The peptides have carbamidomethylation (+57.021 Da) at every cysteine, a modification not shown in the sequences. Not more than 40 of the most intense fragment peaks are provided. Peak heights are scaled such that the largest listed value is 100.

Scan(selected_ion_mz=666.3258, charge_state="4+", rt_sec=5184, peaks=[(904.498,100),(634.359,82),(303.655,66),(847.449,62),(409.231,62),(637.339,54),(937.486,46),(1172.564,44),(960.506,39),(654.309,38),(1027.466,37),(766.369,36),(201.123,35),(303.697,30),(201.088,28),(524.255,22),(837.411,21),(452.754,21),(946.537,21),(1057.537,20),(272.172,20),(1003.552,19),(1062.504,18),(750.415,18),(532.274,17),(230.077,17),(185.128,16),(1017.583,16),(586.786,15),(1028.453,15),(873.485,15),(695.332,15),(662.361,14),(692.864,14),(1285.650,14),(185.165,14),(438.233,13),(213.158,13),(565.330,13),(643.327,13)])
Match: MKKYEQDEEFMSLVGPLIDHPR
P(correct): 0.90
Other contenders: -
PTMs: none; Elemental formula: C118H184N30O36S2; Monoisotopic mass: 2661.2931 Da; Error: -7.1 ppm; Bond coverage: 7 of 21; Taxon: Streptococcus mutans; Neutral mass: 2661.274 Da; Stretches of unproven order: M1-L13, G15-P16, P21-R22
Labelled peaks: [(272.172, "y2"), (409.231, "y3"), (452.754, "y8(2+)"), (524.255, "y4"), (637.339, "y5"), (750.415, "y6"), (904.498, "y8"), (1003.552, "y9")]

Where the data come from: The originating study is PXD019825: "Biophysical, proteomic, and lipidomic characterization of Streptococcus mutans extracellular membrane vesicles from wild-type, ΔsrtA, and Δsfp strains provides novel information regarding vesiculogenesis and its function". The sample material stems from Streptococcus mutans serotype C. Recorded for this sample: material: cytoplasmic membrane; medium: Terleckyj defined medium; genotype: wild type. Digestion enzyme: trypsin. The experiment used Q Exactive HF as its mass spectrometer.